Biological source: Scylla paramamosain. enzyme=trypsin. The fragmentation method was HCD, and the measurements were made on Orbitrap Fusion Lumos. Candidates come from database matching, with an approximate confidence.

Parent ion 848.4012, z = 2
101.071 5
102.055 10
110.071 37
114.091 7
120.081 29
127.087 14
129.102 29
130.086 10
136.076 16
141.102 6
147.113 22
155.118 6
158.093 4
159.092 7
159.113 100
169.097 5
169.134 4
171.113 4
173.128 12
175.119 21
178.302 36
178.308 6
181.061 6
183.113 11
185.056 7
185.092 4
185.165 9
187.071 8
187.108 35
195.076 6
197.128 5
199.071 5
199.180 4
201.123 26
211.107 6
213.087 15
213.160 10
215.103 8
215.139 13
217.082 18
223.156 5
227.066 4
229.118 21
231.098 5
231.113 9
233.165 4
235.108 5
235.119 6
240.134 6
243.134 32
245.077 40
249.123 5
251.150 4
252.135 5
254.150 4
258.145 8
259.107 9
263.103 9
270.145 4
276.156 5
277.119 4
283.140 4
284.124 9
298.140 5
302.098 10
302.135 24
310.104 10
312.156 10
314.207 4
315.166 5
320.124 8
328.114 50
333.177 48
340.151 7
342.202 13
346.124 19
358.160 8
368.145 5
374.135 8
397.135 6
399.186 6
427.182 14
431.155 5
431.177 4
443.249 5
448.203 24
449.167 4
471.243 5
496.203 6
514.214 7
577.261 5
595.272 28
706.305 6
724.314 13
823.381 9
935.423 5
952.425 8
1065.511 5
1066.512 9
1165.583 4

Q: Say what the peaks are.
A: 147.113 (y1); 276.156 (y2); 333.177 (y3); 448.203 (y4); 595.272 (y5); 724.314 (y6); 823.381 (y7); 952.425 (y8); 1065.511 (y9); 187.108 (b2); 302.135 (b3); 431.177 (b4); 129.102 (y1-H2O); 130.086 (y1-NH3); 258.145 (y2-H2O); 315.166 (y3-H2O); 577.261 (y5-H2O); 706.305 (y6-H2O); 169.097 (b2-H2O); 284.124 (b3-H2O); 514.214 (b5-H2O); 159.113 (a2); 302.098 (int DGE); 314.207 (int TVL); 320.124 (int FDG); 328.114 (int DET-H2O); 340.151 (int EVE-H2O); 342.202 (int VLE); 346.124 (int DET); 358.160 (int EVE); 443.249 (int ETVL); 449.167 (int EFDG); 471.243 (int LEVE); 102.055 (imm(E)); 120.081 (imm(F))

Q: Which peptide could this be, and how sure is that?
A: SVDETVLEVEFDGEK
Estimated confidence: 99%

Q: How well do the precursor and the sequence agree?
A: -0.5 ppm, based on a calculated m/z of 848.4016.

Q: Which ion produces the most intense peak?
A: Peak at m/z 159.113, assigned a2: the first 2 residues (SV), charge 1+, minus CO.

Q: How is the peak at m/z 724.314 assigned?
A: m/z 724.314 represents y6, namely the last 6 residues (EFDGEK), charge 1+.